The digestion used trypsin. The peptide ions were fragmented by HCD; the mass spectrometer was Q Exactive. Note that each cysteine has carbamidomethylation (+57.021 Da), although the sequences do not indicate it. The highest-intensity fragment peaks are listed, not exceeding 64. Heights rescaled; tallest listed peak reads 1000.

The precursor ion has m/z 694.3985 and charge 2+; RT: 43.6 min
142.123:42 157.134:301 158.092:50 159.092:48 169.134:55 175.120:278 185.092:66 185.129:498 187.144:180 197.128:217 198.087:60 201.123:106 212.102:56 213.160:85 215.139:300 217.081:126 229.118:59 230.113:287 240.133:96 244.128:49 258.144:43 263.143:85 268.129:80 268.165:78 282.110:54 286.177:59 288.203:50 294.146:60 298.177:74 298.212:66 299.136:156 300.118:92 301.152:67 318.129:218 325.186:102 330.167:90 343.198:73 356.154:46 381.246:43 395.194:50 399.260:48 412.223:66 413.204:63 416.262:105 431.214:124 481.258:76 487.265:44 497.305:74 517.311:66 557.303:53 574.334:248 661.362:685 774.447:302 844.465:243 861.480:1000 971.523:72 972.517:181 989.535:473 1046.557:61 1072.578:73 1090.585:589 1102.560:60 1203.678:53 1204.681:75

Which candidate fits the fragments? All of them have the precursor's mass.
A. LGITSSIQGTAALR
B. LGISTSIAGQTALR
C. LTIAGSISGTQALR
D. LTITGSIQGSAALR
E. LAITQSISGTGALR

It's E: LAITQSISGTGALR. For the b and y ions, the match counts are 2 for A, 2 for B, 5 for C, 5 for D and 14 for E.

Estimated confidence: almost certain
Assigned peaks: y(1) at 175.120 | y(2) at 288.203 | y(4) at 416.262 | y(5) at 517.311 | y(6) at 574.334 | y(7) at 661.362 | y(8) at 774.447 | y(9) at 861.480 | y(10) at 989.535 | y(11) at 1090.585 | y(12) at 1203.678 | b(2) at 185.129 | b(3) at 298.212 | b(4) at 399.260 | y(1)-NH3 at 158.092 | y(6)-NH3 at 557.303 | y(10)-H2O at 971.523 | y(11)-H2O at 1072.578 | b(4)-H2O at 381.246 | a(2) at 157.134 | internal IT-CO at 187.144 | internal IT-H2O at 197.128 | internal SI at 201.123 | internal TQ-H2O at 212.102 | internal IT at 215.139 | internal TQ at 230.113 | internal ISG-H2O at 240.133 | internal ISG at 258.144 | internal AIT-H2O at 268.165 | internal AIT at 286.177 | internal ITQ-H2O at 325.186 | internal ITQ at 343.198 | y(12) M+1 at 1204.681